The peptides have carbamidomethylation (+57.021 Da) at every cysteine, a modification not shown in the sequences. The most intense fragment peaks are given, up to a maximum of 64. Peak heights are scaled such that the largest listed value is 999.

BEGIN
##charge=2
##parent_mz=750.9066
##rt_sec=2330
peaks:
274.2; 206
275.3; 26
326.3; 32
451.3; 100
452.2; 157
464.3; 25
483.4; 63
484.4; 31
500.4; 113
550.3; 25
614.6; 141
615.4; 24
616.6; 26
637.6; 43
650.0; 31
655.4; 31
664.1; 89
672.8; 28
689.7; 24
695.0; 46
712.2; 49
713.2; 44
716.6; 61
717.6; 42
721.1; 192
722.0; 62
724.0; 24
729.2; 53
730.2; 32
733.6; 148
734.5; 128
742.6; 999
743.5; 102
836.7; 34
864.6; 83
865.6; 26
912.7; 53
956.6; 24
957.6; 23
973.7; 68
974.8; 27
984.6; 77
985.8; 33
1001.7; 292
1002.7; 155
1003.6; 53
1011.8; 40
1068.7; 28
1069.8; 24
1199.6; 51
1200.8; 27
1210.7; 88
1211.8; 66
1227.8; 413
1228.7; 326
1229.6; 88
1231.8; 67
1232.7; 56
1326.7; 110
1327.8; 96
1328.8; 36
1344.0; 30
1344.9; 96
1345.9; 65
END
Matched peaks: y2+ (274.2); y4+ (500.4); y5+ (637.6); y7+ (912.7); y8+ (1011.8); y9+ (1068.7); y10+ (1231.8); y10++ (616.6); y11+ (1344.9); b7+ (864.6); b8+ (1001.7); b10+ (1227.8); b10++ (614.6); b11+ (1326.7); y4-NH3+ (483.4); b8-NH3+ (984.6); b10-NH3+ (1210.7); a8+ (973.7); b11++ or y11-H2O++ (664.1); b7+ 13C (865.6); b8-NH3+ 13C (985.8); b8+ 13C (1002.7); b10-NH3+ 13C (1211.8); b10+ 13C (1228.7); y10+ 13C (1232.7); b11+ 13C (1327.8); y11+ 13C (1345.9)
Top hit: RIYGVQFHPEVR
Certainty: 99%
Calculated mass: 1499.7997 Da
Error: -0.7 ppm
Explained intensity: 50%
Bond coverage: 9 of 11
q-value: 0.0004
Source protein: GMP synthase [glutamine-hydrolyzing] (guaA, A6QE71)
Observed mass: 1499.799 Da
Residues whose order the peaks leave open: Q6-F7, P9-E10

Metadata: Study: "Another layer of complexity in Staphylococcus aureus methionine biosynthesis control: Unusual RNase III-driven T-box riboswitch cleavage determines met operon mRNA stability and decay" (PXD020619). Sampled organism(s): Staphylococcus aureus subsp. aureus str. Newman. The sample: strain: Newman; material: cells; medium: chemically defined medium without methionine; treatment: methionine addition after methionine deprivation; dose: 10 mM methionine; time: 60 min after methionine addition; method: Orbitrap Elite, label-free. The proteins were cleaved with trypsin. Acquired with CID fragmentation. Low-resolution MS/MS; allow 0.5 m/z on fragment masses.